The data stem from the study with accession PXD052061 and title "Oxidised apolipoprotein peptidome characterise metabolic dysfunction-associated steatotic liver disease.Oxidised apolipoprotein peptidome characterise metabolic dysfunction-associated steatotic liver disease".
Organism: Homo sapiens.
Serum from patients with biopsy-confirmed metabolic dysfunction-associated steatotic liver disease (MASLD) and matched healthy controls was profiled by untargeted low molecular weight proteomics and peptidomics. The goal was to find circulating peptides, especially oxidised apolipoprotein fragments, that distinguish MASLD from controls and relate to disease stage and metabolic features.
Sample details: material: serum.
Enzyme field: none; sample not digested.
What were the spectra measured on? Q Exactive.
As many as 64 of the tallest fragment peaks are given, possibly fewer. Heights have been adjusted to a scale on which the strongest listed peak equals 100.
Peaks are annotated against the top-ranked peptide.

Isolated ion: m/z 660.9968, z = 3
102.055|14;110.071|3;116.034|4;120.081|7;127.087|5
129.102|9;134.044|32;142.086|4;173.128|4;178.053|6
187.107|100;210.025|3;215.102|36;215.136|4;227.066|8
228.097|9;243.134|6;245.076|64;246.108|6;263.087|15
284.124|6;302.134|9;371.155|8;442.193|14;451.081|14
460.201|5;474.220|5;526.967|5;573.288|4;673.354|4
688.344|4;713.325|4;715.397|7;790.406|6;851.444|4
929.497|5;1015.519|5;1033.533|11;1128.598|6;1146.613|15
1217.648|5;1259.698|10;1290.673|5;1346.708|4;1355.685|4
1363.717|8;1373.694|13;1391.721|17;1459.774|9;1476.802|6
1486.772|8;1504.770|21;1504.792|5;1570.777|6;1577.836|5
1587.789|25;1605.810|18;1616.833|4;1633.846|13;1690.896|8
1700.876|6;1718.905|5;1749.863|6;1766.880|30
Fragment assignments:
* 134.04 = y(1) +D
* 263.09 = y(2) +E
* 1766.88 = y(16)
* 215.10 = b(2) +DV
* 302.13 = b(3) +S
* 460.20 = b(5) +SA
* 573.29 = b(6) +L
* 929.50 = b(9) +DKL
* 1504.77 = b(14)
* 1605.81 = b(15) +T
* 1718.91 = b(16) +L
* 116.03 = y(1)-H2O
* 245.08 = y(2)-H2O
* 1749.86 = y(16)-NH3
* 284.12 = b(3)-H2O
* 371.16 = b(4)-H2O
* 442.19 = b(5)-H2O
* 1373.69 = b(13)-NH3
* 1587.79 = b(15)-H2O
* 1700.88 = b(16)-H2O
* 851.44 = b(16)-NH3²⁺
* 187.11 = a(2)
* 1690.90 = a(16)
* 228.10 = int SSA-H2O
* 243.13 = int LE
* 246.11 = int SSA
* 102.06 = E immonium
* 120.08 = F immonium
Top hit: DVSSALDKLKEFGNTLED, secure, 99%
Formula: C85H137N21O33 | Calculated mass: 1979.9688 Da | Mass error: -0.1 ppm | Share of listed intensity explained: 67% | Backbone bonds with an ion: 9 of 17 | Organism: Homo sapiens | Measured neutral mass: 1979.969 Da